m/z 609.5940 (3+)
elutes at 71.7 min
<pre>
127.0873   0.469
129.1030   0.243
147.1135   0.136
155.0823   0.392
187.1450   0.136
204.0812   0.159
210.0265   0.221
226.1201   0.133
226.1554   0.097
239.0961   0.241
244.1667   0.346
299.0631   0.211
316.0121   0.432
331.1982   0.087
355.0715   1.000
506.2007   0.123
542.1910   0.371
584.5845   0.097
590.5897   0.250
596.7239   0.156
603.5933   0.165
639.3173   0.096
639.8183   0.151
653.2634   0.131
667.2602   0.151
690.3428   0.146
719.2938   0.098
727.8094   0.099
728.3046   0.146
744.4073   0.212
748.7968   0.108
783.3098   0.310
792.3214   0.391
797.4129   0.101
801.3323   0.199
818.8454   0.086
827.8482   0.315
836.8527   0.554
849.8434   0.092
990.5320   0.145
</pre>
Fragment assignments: 147.1135 (y1 +K), 244.1667 (y2 +P), 331.1982 (y3 +S), 744.4073 (y6 +HIY), 801.3323 (y13²⁺), 836.8527 (y14²⁺ +A), 590.5897 (y15³⁺ +P), 155.0823 (b2 +GP), 226.1201 (b3 +A), 667.2602 (b12²⁺), 748.7968 (b13²⁺ +Y), 792.3214 (b14²⁺ +S), 129.1030 (y1-H2O), 226.1554 (y2-H2O), 727.8094 (y12-H2O²⁺), 728.3046 (y12-NH3²⁺), 827.8482 (y14-H2O²⁺), 783.3098 (b14-H2O²⁺), 127.0873 (a2), 603.5933 (precursor-H2O³⁺)
Plausible peptides:
1) GPAEQFGENDHIYSPK, carrying a calcium ion in place of two protons (+37.947 Da) at an undetermined site (toss-up, 40%)

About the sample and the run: Proteins were digested with trypsin. Analysis was carried out on Q Exactive.